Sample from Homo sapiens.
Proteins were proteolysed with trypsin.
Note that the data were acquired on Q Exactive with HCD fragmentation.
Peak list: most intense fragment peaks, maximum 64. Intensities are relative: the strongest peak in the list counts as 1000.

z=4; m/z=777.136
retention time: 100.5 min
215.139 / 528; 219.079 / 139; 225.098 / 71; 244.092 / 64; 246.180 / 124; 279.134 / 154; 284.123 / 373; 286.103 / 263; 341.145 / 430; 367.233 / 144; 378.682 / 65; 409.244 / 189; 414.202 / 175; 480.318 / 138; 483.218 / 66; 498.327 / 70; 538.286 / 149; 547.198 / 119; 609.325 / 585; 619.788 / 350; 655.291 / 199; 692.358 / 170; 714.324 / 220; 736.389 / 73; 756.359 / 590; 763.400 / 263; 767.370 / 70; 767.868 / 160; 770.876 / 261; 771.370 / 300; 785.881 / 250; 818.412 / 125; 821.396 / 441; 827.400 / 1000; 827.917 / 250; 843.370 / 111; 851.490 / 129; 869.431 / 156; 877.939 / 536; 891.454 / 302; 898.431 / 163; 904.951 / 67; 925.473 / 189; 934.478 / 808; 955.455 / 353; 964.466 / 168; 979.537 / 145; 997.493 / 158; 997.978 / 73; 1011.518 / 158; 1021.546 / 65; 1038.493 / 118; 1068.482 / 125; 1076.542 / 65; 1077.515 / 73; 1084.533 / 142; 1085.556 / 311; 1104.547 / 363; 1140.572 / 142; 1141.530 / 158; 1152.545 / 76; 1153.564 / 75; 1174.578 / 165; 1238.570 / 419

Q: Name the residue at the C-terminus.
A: K (lysine).

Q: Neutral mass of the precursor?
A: Multiplying (m/z − 1.00728) by 4 gives a neutral mass of 3104.515 Da.

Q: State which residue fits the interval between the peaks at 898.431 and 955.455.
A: The interval measures 57.024 and matches glycine (G), residue mass 57.021.

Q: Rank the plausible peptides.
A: {"TLTSQDDKPLNYGHALLPGEGAAM(+15.99)AEYVK": "99%"}

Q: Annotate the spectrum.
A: 215.139 = b2+; 219.079 = int AM(+15.99); 244.092 = int QD; 246.180 = y2+; 284.123 = int PGE; 341.145 = int PGEG; 378.682 = y6++; 409.244 = y3+; 414.202 = y7++; 483.218 = int PGEGAA; 538.286 = y4+; 609.325 = y5+; 619.788 = y12++; 692.358 = y6-CH4SO+; 756.359 = y6+; 763.400 = y7-CH4SO+; 785.881 = b14++; 821.396 = b15++; 827.400 = y7+; 827.917 = y16-H2O++; 869.431 = b16-NH3++; 877.939 = b16++; 891.454 = y9-CH4SO+; 898.431 = y8+; 925.473 = b17-H2O++; 934.478 = b17++; 955.455 = y9+; 964.466 = y27+++; 1011.518 = b19++; 1077.515 = y11-CH4SO+; 1104.547 = b21++; 1174.578 = y12-CH4SO+; 1238.570 = y12+

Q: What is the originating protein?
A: NF-kappa-B-activating protein (NKAP, Q8N5F7), residues 298 to 326.

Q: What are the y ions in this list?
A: y2, y3, y4, y5, y6, y7, y8, y9, y12 and y27.

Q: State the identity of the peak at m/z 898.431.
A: The ion observed at m/z 898.431 is y8+. It represents the last 8 residues (AAMAEYVK), charge 1+.

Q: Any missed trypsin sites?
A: No missed sites.